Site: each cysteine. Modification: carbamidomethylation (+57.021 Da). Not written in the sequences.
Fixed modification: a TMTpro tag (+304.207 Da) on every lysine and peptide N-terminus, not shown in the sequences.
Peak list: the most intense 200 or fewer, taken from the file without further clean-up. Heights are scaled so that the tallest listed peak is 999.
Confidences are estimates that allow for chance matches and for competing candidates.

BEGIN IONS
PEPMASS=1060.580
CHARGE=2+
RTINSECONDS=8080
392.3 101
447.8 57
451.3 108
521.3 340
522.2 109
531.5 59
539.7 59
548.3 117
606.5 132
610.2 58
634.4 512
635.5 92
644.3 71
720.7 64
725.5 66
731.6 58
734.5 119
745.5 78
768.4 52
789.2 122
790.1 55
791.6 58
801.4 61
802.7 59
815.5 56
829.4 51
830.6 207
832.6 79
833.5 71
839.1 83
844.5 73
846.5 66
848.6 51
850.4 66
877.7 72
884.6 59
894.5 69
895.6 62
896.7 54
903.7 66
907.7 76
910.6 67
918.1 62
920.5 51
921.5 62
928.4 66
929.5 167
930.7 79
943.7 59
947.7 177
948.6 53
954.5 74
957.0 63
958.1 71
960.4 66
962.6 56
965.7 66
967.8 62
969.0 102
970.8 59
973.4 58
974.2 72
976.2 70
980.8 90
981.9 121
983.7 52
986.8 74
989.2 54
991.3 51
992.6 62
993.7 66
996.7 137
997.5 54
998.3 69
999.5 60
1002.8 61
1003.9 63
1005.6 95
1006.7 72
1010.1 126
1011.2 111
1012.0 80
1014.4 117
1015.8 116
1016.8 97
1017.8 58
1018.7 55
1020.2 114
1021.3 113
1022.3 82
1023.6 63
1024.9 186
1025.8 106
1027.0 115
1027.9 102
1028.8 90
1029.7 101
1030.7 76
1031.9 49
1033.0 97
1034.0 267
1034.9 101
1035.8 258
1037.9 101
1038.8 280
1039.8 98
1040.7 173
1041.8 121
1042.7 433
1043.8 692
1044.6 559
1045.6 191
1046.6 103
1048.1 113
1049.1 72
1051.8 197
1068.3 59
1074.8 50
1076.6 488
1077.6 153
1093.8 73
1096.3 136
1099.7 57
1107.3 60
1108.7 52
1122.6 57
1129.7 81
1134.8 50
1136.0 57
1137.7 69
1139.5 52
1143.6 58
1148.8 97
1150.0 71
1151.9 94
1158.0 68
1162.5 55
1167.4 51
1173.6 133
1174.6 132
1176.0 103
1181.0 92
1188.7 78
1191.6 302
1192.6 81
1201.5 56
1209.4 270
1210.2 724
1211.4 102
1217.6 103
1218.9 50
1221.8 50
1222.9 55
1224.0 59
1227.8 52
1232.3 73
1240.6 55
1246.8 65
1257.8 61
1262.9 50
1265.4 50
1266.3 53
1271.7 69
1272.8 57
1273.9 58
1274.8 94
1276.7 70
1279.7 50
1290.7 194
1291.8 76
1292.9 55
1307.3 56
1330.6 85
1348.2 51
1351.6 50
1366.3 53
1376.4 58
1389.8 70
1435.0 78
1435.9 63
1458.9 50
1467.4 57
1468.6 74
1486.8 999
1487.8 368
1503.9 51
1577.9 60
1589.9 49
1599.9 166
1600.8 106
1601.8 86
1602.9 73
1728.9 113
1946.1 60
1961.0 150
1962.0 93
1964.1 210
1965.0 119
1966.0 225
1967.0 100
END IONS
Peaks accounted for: 745.5: y6; 846.5: y7 +T; 947.7: y8 +T; 1076.6: y9 +E; 1191.6: y10 +D; 1290.7: y11 +V; 1389.8: y12 +V; 1486.8: y13 +P; 1599.9: y14 +L; 1728.9: y15 +E; 392.3: b1 +S; 521.3: b2 +E; 634.4: b3 +L; 731.6: b4 +P; 830.6: b5 +V; 1274.8: b9; 1589.9: b12 +TTL; 1946.1: b15 +LNE; 1458.9: b11-H2O; 606.5: a3; 929.5: b6 or y8-H2O; 1173.6: b8 or y10-H2O; 1051.8: parent-H2O++; 522.2: b2 iso1; 635.5: b3 iso1; 948.6: y8 iso1; 1077.6: y9 iso1; 1192.6: y10 iso1; 1291.8: y11 iso1; 1487.8: y13 iso1; 1600.8: y14 iso1
Best hit: SELPVVDETTTLLNER
Assignment confidence: almost certain, 99%
Modified residues: only the fixed ones | Cleavages seen: 12 of 15 | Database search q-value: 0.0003 | Organism: Homo sapiens | Neutral mass: 2119.145 Da | Order not shown by the fragments: T11-L12, L13-E15

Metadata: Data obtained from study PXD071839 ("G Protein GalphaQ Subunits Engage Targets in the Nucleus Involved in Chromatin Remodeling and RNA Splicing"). Sample source (organism): Homo sapiens. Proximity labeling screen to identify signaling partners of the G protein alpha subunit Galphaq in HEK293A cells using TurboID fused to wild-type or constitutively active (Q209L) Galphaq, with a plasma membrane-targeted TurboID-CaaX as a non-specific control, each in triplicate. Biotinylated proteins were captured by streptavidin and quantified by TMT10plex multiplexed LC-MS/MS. Recorded for this sample: strain: HEK293A; material: cells; extract: streptavidin pulldown of biotinylated proteins; multiplexed conditions: Galphaq(Q209L)-TurboID, Galphaq(wild type)-TurboID, TurboID-CaaX control. The proteins were cleaved with trypsin. MS instrument: Orbitrap Fusion | fragmentation: CID. Fragment masses are of low resolution, good to about 0.5 m/z.